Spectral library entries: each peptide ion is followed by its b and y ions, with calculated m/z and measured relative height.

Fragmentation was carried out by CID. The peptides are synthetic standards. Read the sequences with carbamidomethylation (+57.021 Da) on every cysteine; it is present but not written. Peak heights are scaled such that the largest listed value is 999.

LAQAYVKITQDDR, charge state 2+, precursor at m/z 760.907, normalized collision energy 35
290.146 | 500 y2
313.187 | 100 b3
374.185 | 20 y6++
384.224 | 100 b4
387.729 | 20 b7++
405.173 | 100 y3
438.233 | 70 y7++
444.271 | 30 b8++
487.767 | 50 y8++
533.231 | 170 y4
547.287 | 150 b5
558.824 | 130 b10++
569.299 | 80 y9++
604.817 | 220 y10++
616.338 | 50 b11++
634.279 | 699 y5
646.356 | 390 b6
668.846 | 320 y11++
673.851 | 40 b12++
704.365 | 280 y12++
747.363 | 829 y6
774.451 | 50 b7
875.458 | 999 y7
887.535 | 380 b8
974.527 | 739 y8
988.583 | 110 b9
1116.641 | 70 b10
1137.590 | 500 y9
1208.627 | 310 y10
1231.668 | 739 b11
1336.686 | 50 y11
1346.695 | 270 b12
1407.723 | 10 y12

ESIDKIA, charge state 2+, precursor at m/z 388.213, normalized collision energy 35
203.139 | 285 y2
217.082 | 71 b2
280.176 | 321 y5++
323.692 | 71 y6++
330.166 | 143 b3
331.234 | 999 y3
343.690 | 178 b6++
445.193 | 36 b4
446.261 | 749 y4
559.345 | 178 y5
573.288 | 36 b5
686.372 | 143 b6

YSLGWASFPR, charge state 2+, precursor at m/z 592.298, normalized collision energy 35
175.119 | 10 y1
251.103 | 110 b2
272.172 | 300 y2
364.187 | 30 b3
382.198 | 80 y6++
410.709 | 20 y7++
419.240 | 320 y3
421.208 | 100 b4
467.251 | 470 y8++
506.272 | 490 y4
510.767 | 50 y9++
577.309 | 999 y5
607.287 | 200 b5
678.325 | 160 b6
763.389 | 509 y6
765.357 | 120 b7
820.410 | 789 y7
912.425 | 150 b8
933.494 | 420 y8
1009.478 | 10 b9
1020.526 | 80 y9

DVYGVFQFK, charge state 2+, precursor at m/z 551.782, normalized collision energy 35
215.103 | 210 b2
294.181 | 70 y2
334.692 | 10 y5++
378.166 | 120 b3
422.240 | 70 y3
435.187 | 100 b4
444.734 | 999 y7++
494.269 | 20 y8++
534.256 | 490 b5
569.308 | 529 y4
668.377 | 110 y5
681.324 | 50 b6
725.398 | 410 y6
809.383 | 60 b7
888.461 | 689 y7
956.451 | 60 b8

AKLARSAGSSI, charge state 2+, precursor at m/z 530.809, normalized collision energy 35
200.139 | 160 b2
219.134 | 60 y2
306.166 | 10 y3
313.223 | 80 b3
314.200 | 20 b6++
363.187 | 20 y4
378.230 | 20 b8++
384.261 | 40 b4
421.746 | 130 b9++
434.225 | 20 y5
465.262 | 440 b10++
495.291 | 210 y10++
521.257 | 410 y6
540.362 | 70 b5
627.394 | 40 b6
677.358 | 100 y7
698.431 | 190 b7
748.395 | 450 y8
755.452 | 100 b8
842.484 | 90 b9
861.479 | 999 y9
929.516 | 30 b10

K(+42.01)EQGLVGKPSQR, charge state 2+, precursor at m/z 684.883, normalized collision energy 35
300.155 | 60 b2
303.178 | 20 y2
390.210 | 20 y3
428.214 | 70 b3
471.280 | 40 y9++
485.235 | 40 b4
487.262 | 999 y4
533.798 | 30 b10++
535.309 | 200 y10++
597.828 | 30 b11++
598.320 | 160 b5
599.831 | 50 y11++
615.357 | 80 y5
672.379 | 629 y6
697.388 | 140 b6
754.409 | 60 b7
771.447 | 370 y7
882.504 | 120 b8
884.531 | 50 y8
941.553 | 160 y9
979.557 | 10 b9
1066.589 | 10 b10
1069.611 | 140 y10
1194.648 | 50 b11
1198.654 | 10 y11

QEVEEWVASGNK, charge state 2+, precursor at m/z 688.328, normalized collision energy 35
258.108 | 133 b2
261.156 | 200 y2
288.161 | 67 y6++
318.177 | 200 y3
357.177 | 133 b3
405.209 | 666 y4
445.722 | 333 y8++
476.246 | 999 y5
486.219 | 333 b4
510.243 | 133 y9++
559.777 | 333 y10++
575.315 | 866 y6
615.262 | 799 b5
624.299 | 400 y11++
761.394 | 799 y7
801.341 | 200 b6
890.437 | 533 y8
900.410 | 200 b7
971.447 | 400 b8
1019.479 | 666 y9
1058.479 | 67 b9
1115.500 | 333 b10
1118.548 | 333 y10
1229.543 | 266 b11
1247.590 | 133 y11

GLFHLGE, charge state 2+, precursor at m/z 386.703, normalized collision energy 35
148.060 | 80 y1
171.113 | 250 b2
205.082 | 50 y2
284.666 | 10 b5++
313.176 | 20 b6++
318.181 | 60 b3
358.192 | 50 y6++
455.240 | 110 b4
568.324 | 70 b5
602.293 | 999 y5
625.346 | 150 b6

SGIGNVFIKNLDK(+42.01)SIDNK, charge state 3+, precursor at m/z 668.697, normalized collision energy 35
245.137 | 10 y4++
258.145 | 40 b3
261.156 | 80 y2
288.653 | 30 y5++
315.166 | 20 b4
373.706 | 50 y6++
376.183 | 50 y3
431.219 | 30 y7++
458.766 | 20 b9++
487.761 | 20 y8++
489.267 | 40 y4
515.788 | 30 b10++
528.278 | 70 b6
544.783 | 30 y9++
572.330 | 50 b11++
576.299 | 130 y5
608.830 | 120 y10++
629.843 | 140 b12++
714.896 | 80 b13++
738.906 | 589 y12++
746.404 | 160 y6
758.412 | 50 b14++
788.430 | 190 b8
814.954 | 30 b15++
845.462 | 160 y14++
861.431 | 160 y7
872.467 | 160 b16++
873.973 | 999 y15++
929.489 | 80 b17++
930.515 | 170 y16++
959.026 | 30 y17++
974.515 | 40 y8
1030.568 | 20 b10
1088.558 | 50 y9
1143.652 | 10 b11
1216.653 | 20 y10
1258.679 | 20 b12

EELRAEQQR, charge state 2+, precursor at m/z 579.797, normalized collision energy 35
175.119 | 20 y1
303.178 | 20 y2
431.236 | 110 y3
450.754 | 999 y7++
515.275 | 220 y8++
528.278 | 30 b4
560.279 | 40 y4
599.315 | 20 b5
631.316 | 140 y5
728.357 | 120 b6
856.416 | 30 b7
984.474 | 60 b8

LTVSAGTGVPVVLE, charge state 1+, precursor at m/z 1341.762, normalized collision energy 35
556.334 | 999 y5
655.403 | 327 y6
687.367 | 54 b8
712.424 | 109 y7
786.436 | 599 b9
813.472 | 54 y8
870.493 | 254 y9
883.488 | 54 b10
941.530 | 109 y10
982.557 | 381 b11
1028.562 | 164 y11
1081.625 | 563 b12
1127.631 | 109 y12
1194.709 | 527 b13
1228.678 | 36 y13

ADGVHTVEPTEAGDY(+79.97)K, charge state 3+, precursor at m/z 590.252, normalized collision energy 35
187.071 | 20 b2
244.093 | 20 b3
281.599 | 10 y4++
317.118 | 60 y5++
343.161 | 20 b4
381.639 | 80 y6++
390.142 | 330 y2
405.193 | 90 b8++
432.163 | 10 y7++
453.719 | 70 b9++
480.689 | 869 y8++
504.243 | 310 b10++
505.169 | 130 y3
545.210 | 110 y9++
562.191 | 999 y4
568.765 | 829 b11++
581.268 | 180 b6
604.283 | 689 b12++
633.228 | 729 y5
645.268 | 20 y11++
680.336 | 90 b7
690.307 | 130 b14++
713.798 | 40 y12++
762.271 | 250 y6
763.332 | 50 y13++
791.843 | 210 y14++
809.379 | 659 b8
811.822 | 30 b15++
849.356 | 30 y15++
863.318 | 50 y7
960.371 | 100 y8
1007.479 | 90 b10
1136.522 | 20 b11

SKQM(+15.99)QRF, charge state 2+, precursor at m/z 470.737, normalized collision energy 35
166.086 | 46 y1
216.134 | 441 b2
322.187 | 139 y2
344.193 | 163 b3
363.174 | 116 y5++
388.198 | 558 b6++
427.221 | 395 y6++
450.246 | 256 y3
491.228 | 46 b4
597.281 | 349 y4
619.287 | 46 b5
725.340 | 999 y5

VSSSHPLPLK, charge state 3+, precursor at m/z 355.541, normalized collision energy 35
147.113 | 50 y1
187.108 | 110 b2
249.619 | 20 b5++
284.197 | 40 y5++
396.242 | 30 y7++
403.214 | 999 b8++
439.758 | 500 y8++
459.756 | 120 b9++
483.274 | 579 y9++
498.231 | 10 b5
567.386 | 40 y5